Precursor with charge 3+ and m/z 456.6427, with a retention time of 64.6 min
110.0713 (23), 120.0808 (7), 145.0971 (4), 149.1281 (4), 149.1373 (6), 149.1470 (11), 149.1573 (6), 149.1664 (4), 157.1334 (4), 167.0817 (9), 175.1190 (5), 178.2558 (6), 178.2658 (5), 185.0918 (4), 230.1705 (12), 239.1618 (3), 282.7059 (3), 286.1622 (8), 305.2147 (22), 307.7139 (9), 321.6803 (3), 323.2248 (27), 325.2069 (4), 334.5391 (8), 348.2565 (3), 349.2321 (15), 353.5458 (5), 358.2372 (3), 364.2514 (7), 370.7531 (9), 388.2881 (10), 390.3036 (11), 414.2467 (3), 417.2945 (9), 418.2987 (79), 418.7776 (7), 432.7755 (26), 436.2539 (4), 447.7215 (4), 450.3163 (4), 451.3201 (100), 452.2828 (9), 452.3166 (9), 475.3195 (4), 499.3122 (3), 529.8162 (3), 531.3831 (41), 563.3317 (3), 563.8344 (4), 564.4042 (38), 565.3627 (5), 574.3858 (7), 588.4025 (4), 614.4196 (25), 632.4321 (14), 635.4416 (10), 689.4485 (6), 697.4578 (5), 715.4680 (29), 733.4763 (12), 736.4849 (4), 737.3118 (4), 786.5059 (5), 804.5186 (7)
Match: [+304.2071]-LITTALK[+304.2071]
Estimated probability: 0.75
Other possibilities: [+304.2071]-ILTTALK[+304.2071], 0.20
Leucine and isoleucine cannot be told apart here.
Fragment matches for the leading candidate: 282.71 = y2++, 305.21 = tag ion, 390.30 = a1, 418.30 = b1, 451.32 = y1, 531.38 = b2, 564.40 = y2, 614.42 = b3-H2O, 632.43 = b3, 635.44 = y3, 715.47 = b4-H2O, 733.48 = b4, 736.48 = y4, 786.51 = b5-H2O, 804.52 = b5

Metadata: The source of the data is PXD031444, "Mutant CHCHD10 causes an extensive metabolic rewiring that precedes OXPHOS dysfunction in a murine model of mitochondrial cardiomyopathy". This one is from Mus musculus. Proteins were subjected to digestion with trypsin. For these measurements the instrument was Orbitrap Fusion Lumos and fragmentation was done by HCD.